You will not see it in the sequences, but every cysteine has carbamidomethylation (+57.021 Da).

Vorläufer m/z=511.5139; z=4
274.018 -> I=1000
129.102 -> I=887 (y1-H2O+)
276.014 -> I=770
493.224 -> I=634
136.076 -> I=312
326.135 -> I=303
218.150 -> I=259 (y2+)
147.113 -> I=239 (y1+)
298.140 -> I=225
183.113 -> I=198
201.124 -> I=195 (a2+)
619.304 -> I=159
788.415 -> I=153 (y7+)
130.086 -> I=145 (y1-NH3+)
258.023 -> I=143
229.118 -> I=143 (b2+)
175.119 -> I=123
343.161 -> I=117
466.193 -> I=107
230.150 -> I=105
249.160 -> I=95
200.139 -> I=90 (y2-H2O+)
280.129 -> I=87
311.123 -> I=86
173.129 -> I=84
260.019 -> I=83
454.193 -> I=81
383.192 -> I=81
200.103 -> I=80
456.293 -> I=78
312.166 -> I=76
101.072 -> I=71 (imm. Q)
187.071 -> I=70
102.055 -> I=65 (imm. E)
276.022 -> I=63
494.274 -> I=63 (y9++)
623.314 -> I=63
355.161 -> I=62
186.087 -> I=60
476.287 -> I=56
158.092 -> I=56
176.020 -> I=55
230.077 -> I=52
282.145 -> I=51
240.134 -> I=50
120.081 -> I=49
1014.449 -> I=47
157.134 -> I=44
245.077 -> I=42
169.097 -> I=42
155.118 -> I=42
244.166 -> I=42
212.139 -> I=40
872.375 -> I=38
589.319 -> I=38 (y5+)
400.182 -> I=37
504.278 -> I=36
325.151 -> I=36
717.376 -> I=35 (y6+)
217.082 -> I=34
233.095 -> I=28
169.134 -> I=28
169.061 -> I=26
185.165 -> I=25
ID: LDELRDQDAAKAQELEAK [fairly high]
Mods: none | Elemental formula: C85H143N25O33 | Monoisotopic mass: 2042.0280 Da | Bonds covered: 7 of 17 | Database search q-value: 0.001 | Source protein: Surfeit locus protein 6 (Surf6, P70279) | Location: 244-261 | Organism: Mus musculus | Precursor neutral mass: 2042.026 Da | Order not fixed by the main ion series: L1-D2, E3-A9, A10-K11, E14-E16

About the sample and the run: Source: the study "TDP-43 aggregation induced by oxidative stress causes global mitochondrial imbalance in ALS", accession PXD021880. This one is from Mus musculus. Proteolysis: trypsin. The mass spectrometer used for acquisition was Q Exactive HF. Fragment m/z values are singly charged equivalents where a charge could be assigned, and as recorded otherwise.